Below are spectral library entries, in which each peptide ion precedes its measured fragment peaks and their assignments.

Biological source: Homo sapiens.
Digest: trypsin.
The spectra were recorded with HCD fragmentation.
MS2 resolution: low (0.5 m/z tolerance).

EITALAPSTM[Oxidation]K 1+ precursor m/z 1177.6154
1159.67 6.9 = precursor-18 | 1114.77 10.7
1113.68 100.0 | 1095.71 11.9
1077.68 1.8 | 1069.64 1.9
935.57 3.4 = y9 | 871.56 4.2
866.51 1.8 | 834.55 3.5
770.45 4.0 | 763.45 5.8 = y7
699.48 5.3 | 650.38 19.8 = y6
632.38 3.1 | 599.36 12.9 = b6
586.34 19.9 | 581.36 7.7 = b6-18
580.44 3.9 = y5 M+1 | 579.35 86.8 = y5
571.40 2.8 | 568.44 1.9
561.32 7.3 | 554.40 2.5
543.31 2.1 | 528.37 11.9 = b5
516.38 2.7 | 515.36 63.6
510.28 5.1 | 500.33 4.1
497.37 3.9 | 487.31 1.8
486.30 11.0 | 482.24 3.2
468.26 6.9 | 458.24 2.4
451.27 3.4 | 433.23 3.6
418.25 1.9 | 415.25 14.5 = b4
399.36 1.7 | 397.22 13.4 = b4-18
395.25 4.7 | 387.18 2.6
379.17 2.7 | 377.22 2.4
369.16 2.9 | 357.21 3.2
351.23 1.7 | 344.15 3.1
339.16 2.4 | 331.23 2.6
326.17 3.5 | 314.17 3.5
311.17 1.9 | 308.25 1.9
294.25 4.4 | 286.18 4.2
268.14 3.4 | 243.22 2.1
230.22 1.7 | 215.14 1.8
185.09 2.0 | 173.16 2.1
Confidence: high